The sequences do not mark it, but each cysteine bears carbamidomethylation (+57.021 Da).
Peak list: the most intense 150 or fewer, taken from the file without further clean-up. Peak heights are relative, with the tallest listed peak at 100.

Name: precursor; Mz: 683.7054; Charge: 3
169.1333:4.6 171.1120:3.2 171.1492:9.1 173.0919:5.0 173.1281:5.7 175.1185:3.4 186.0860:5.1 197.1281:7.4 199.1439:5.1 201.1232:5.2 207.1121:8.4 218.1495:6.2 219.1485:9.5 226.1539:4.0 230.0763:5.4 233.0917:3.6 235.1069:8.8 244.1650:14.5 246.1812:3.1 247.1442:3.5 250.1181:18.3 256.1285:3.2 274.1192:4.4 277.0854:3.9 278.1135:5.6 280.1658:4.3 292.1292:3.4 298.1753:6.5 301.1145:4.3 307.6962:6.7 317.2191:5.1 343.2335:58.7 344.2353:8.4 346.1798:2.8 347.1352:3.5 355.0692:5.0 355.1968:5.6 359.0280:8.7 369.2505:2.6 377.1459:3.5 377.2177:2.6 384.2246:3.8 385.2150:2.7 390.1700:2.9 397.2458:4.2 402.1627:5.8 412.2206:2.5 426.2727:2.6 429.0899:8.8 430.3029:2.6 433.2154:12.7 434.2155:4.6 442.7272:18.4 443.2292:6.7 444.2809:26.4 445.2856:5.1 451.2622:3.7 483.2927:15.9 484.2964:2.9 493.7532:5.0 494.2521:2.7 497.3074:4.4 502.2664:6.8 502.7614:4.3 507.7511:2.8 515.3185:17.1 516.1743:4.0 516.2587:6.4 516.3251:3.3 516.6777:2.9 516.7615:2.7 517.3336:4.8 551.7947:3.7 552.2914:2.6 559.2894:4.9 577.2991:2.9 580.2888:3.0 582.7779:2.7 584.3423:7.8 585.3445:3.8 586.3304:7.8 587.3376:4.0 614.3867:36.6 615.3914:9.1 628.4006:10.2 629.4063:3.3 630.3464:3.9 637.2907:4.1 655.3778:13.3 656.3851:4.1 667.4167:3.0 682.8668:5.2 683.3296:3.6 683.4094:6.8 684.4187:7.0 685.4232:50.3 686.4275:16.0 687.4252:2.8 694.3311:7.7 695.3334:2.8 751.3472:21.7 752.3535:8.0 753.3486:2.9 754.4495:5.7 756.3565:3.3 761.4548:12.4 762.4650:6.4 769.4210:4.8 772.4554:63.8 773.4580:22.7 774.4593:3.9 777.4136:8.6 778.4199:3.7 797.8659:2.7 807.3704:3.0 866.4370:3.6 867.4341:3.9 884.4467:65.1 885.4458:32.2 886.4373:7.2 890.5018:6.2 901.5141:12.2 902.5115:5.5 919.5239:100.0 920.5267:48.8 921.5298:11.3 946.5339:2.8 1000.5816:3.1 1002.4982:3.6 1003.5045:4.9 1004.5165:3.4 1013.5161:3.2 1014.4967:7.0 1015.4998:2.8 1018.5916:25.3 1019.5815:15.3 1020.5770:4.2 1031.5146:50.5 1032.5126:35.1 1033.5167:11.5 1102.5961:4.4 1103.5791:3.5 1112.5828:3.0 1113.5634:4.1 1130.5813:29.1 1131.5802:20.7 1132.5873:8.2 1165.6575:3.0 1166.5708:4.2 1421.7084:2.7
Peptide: KPSAVTANDFVFSGLATPVK - 0.99
Mods: none; Formula: C94H149N23O28; Mass error: +0.1 ppm; Share of listed intensity explained: 70%; Cleavages seen: 16 of 19; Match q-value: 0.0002; Order not shown by the fragments: K1-P2, S3-A4, V19-K20
Annotated peaks:
| m/z | ion |
|---|---|
| 919.5239 | y9 |
| 884.4467 | b9 |
| 772.4554 | y8 |
| 343.2335 | y3 |
| 1031.5146 | b10 |
| 685.4232 | y7 |
| 920.5267 | y9 iso1 |
| 1032.5126 | b10 iso1 |
| 885.4458 | b9 iso1 |
| 1130.5813 | b11 |
| 444.2809 | y4 |
| 1018.5916 | y10 |
| 773.4580 | y8 iso1 |
| 1131.5802 | b11 iso1 |
| 442.7272 | b9++ |
| 515.3185 | y5 |
| 686.4275 | y7 iso1 |
| 483.2927 | b5 |
| 655.3778 | b7 |
| 901.5141 | y9-H2O |
| 1033.5167 | b10 iso2 |
| 921.5298 | y9 iso2 |
| 628.4006 | y6 |
| 219.1485 | internal FV-CO |
| 235.1069 | internal FS |
| 207.1121 | internal FS-CO |
| 344.2353 | y3 iso1 |
| 1132.5873 | b11 iso2 |
| 584.3423 | b6 |
| 197.1281 | internal PV |
| 1014.4967 | b10-NH3 |
| 443.2292 | b9++ iso1 |
| 298.1753 | internal TPV |
| 516.2587 | b10++ |
| 402.1627 | internal TAND |
| 173.1281 | internal VT-CO |
| 754.4495 | y8-H2O |
| 355.1968 | internal PSAV |
| 902.5115 | y9-H2O iso1 |
| 230.0763 | internal ND |
| 201.1232 | internal VT |
| 445.2856 | y4 iso1 |
| 186.0860 | internal AN |
| 173.0919 | internal TA |
| 769.4210 | b8 |
| 169.1333 | internal PV-CO |
| 497.3074 | y5-H2O |
| 274.1192 | internal FSG-H2O |
| 301.1145 | internal AND |
| 280.1658 | internal TPV-H2O |
| 656.3851 | b7 iso1 |
| 1113.5634 | b11-NH3 |
| 226.1539 | b2 |
| 774.4593 | y8 iso2 |
| 867.4341 | b9-H2O iso1 |
| 585.3445 | b6 iso1 |
| 384.2246 | b4 |
| 451.2622 | y9-H2O++ |
| 866.4370 | b9-H2O |
| 247.1442 | internal FV |
| 377.1459 | internal NDF |
| 292.1292 | internal FSG |
| 516.3251 | y5 iso1 |
| 629.4063 | y6 iso1 |
| 256.1285 | internal PSA |
| 171.1120 | internal AV |
| 1000.5816 | y10-H2O |
| 246.1812 | y2 |
| 1165.6575 | y11 |
| 1112.5828 | b11-H2O |
| 667.4167 | y7-H2O |
| 484.2964 | b5 iso1 |
| 1015.4998 | b10-NH3 iso1 |
| 507.7511 | b10-NH3++ |
| 687.4252 | y7 iso2 |
| 516.7615 | b10++ iso1 |
| 1421.7084 | b14 |
| 385.2150 | b8++ |
| 426.2727 | y4-H2O |

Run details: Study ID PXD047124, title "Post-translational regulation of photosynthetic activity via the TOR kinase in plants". The sample analysed here came from Nicotiana benthamiana. Sample conditions: material: leaf; treatment: AZD-8055 (TOR inhibitor); dose: 10 µM. Proteins were cut into peptides with trypsin. Run on Q Exactive, fragmented with HCD.